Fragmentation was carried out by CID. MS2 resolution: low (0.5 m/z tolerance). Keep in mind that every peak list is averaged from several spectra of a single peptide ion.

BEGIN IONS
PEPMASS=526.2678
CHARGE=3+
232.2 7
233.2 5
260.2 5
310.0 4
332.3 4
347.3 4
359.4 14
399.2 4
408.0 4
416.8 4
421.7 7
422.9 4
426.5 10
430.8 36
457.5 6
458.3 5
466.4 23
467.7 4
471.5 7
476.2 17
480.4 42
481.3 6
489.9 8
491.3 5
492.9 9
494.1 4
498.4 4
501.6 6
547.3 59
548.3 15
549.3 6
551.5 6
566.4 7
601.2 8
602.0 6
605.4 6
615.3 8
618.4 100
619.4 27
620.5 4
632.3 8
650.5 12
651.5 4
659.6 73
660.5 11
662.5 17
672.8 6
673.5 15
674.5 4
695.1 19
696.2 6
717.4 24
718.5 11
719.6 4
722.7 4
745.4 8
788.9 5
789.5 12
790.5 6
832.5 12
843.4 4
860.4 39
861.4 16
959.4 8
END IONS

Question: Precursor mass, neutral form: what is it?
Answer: It is 1575.782 Da, since (m/z − 1.00728) × 3 gives that value.

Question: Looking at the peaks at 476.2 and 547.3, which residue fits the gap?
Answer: The spacing of 71.1 matches alanine (A), whose residue mass is 71.0.

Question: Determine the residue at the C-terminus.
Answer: The residue is lysine (K).

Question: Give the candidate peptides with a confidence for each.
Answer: C(+57.02)VEKDIDVAAESLK [99%]

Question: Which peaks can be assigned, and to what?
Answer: 347.3 = y3, 476.2 = y4, 547.3 = y5, 618.4 = y6, 717.4 = y7, 359.4 = y7++, 832.5 = y8, 416.8 = y8++, 632.3 = b5, 745.4 = b6, 860.4 = b7, 430.8 = b7++, 959.4 = b8, 480.4 = b8++, 615.3 = b5-NH3, 843.4 = b7-NH3, 232.2 = a2, 650.5 = b12-H2O++ or y12-H2O++, 659.6 = y12++ or b12++, 548.3 = y5 13C, 619.4 = y6 13C, 718.5 = y7 13C, 861.4 = b7 13C

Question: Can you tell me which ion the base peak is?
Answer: For m/z 618.4, the assignment is y6: the last 6 residues (AAESLK), charge 1+.

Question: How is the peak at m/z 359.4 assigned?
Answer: The signal at m/z 359.4 is annotated y7++: the last 7 residues (VAAESLK), charge 2+.

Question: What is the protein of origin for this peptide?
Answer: 2-isopropylmalate synthase (leuA, P09151), residues 76 to 89.